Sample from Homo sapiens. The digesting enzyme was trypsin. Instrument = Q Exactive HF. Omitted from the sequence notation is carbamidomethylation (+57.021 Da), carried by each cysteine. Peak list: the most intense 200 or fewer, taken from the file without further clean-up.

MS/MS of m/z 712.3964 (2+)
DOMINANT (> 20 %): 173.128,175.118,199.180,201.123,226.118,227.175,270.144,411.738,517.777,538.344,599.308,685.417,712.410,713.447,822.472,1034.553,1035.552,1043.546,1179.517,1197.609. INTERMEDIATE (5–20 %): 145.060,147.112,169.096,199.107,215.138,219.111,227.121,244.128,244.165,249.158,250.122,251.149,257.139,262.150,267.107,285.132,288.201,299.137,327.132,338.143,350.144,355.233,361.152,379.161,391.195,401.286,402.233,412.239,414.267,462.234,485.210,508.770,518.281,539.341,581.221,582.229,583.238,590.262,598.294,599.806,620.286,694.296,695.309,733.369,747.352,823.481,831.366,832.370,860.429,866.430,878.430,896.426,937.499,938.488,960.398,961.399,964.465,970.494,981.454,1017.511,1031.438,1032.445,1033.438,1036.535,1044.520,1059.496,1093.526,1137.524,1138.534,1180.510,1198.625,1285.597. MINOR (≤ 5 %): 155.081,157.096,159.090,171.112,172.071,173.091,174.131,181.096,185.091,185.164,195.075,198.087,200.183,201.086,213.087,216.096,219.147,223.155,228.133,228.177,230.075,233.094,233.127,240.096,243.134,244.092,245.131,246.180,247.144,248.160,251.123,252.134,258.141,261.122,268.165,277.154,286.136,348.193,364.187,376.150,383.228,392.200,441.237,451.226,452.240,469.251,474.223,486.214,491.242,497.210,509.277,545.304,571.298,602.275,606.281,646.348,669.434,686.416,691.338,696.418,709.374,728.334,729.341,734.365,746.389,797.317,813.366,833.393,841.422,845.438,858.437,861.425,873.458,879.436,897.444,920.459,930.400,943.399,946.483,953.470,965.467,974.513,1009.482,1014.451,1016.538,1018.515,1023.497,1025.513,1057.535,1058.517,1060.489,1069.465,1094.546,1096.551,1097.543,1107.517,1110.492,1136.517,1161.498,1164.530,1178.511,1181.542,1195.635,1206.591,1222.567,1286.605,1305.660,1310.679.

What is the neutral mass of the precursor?
First m/z − 1.00728, then × 2: 1422.778 Da.

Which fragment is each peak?
175.118 is y1, 288.201 is y2, 401.286 is y3, 538.344 is y4, 685.417 is y5, 822.472 is y6, 411.738 is y6(2+), 937.499 is y7, 469.251 is y7(2+), 1034.553 is y8, 517.777 is y8(2+), 1197.609 is y9, 599.308 is y9(2+), 1310.679 is y10, 227.175 is b2, 1023.497 is b8, 920.459 is y7-NH3, 1016.538 is y8-H2O, 1017.511 is y8-NH3, 508.770 is y8-H2O(2+), 199.180 is a2, 350.144 is internal PDH, 376.150 is internal YPD, 497.210 is internal PDHF, 747.352 is internal PDHFHL, 200.183 is a2+i, 228.177 is b2+i, 412.239 is y6(2+)+i, 509.277 is y8-H2O(2+)+i, 518.281 is y8(2+)+i, 599.806 is y9(2+)+i, 686.416 is y5+i, 823.481 is y6+i, 1018.515 is y8-NH3+i, 1035.552 is y8+i

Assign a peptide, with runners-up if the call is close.
1. LLYPDHFHLLR, firm

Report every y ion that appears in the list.
y1, y2, y3, y4, y5, y6, y7, y8, y9 and y10.

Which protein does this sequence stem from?
Serine/threonine-protein phosphatase 5 (PPP5C, P53041), residues 291 to 301.